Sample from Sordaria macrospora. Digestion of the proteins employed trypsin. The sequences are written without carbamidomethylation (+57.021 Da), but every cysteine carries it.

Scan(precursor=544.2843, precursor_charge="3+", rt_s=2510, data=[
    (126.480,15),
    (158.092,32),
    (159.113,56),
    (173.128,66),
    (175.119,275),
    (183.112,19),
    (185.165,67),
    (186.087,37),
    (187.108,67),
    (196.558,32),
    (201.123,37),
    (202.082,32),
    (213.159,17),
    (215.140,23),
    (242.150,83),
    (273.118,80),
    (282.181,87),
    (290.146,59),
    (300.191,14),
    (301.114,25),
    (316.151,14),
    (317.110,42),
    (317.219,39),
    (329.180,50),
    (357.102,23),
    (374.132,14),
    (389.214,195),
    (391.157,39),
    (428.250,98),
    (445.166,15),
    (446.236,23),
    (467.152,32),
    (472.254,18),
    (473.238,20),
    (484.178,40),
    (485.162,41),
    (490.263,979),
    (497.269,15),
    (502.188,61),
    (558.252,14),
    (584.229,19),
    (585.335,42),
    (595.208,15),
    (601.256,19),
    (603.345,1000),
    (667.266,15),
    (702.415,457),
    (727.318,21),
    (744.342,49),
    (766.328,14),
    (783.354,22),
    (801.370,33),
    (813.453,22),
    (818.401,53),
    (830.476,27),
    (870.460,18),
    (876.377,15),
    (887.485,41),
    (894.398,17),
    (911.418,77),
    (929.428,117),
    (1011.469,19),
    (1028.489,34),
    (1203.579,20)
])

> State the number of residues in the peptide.
15 residues long.

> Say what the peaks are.
y1-NH3 158.092, a2 159.113, SL-CO internal 173.128, y1 175.119, SL-H2O internal 183.112, VI-CO internal 185.165, GQ internal 186.087, b2 187.108, SL internal 201.123, SN internal 202.082, VI internal 213.159, IT internal 215.140, LQ internal 242.150, y2-NH3 273.118, b3-H2O 282.181, y2 290.146, b3 300.191, DGQ internal 301.114, TVD internal 316.151, SND internal 317.110, SLQ internal 329.180, SNDG internal 374.132, y3 389.214, b4 428.250, QSND internal 445.166, y4-H2O 472.254, y4-NH3 473.238, y4 490.263, b5-H2O 497.269, y5-H2O 585.335, y5 603.345, y6 702.415, b7-NH3 727.318, b7 744.342, b8-H2O 783.354, b8 801.370, y7-NH3 813.453, y7 830.476, y8-NH3 870.460, y8 887.485, b9-H2O 911.418, b9 929.428, b10-NH3 1011.469, b10 1028.489, y11 1203.579

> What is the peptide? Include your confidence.
1) VSLQSNDGQVITVDR (confident)

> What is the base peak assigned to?
The ion y5 gives the peak at m/z 603.345; it corresponds to the last 5 residues (ITVDR), charge 1+.

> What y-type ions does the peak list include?
y1, y2, y3, y4, y5, y6, y7, y8 and y11.

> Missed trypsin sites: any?
Zero.